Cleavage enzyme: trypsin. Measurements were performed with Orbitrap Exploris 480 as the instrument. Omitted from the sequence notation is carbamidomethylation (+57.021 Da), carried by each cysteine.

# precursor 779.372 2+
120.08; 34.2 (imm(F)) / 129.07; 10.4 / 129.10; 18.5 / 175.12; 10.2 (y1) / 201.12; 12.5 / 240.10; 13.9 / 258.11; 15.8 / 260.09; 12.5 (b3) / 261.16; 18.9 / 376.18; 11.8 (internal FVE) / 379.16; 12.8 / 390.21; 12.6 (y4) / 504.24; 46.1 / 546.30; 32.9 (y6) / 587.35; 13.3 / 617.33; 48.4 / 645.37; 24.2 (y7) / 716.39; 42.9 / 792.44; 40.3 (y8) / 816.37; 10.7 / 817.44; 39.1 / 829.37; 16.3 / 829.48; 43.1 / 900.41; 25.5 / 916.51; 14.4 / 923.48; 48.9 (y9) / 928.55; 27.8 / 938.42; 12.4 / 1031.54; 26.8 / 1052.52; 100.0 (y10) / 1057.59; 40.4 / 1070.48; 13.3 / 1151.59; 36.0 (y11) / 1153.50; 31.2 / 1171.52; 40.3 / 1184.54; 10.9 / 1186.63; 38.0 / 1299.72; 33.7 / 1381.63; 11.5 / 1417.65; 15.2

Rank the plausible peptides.
GSDFVEMFVGVGASR (confident)

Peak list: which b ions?
b3.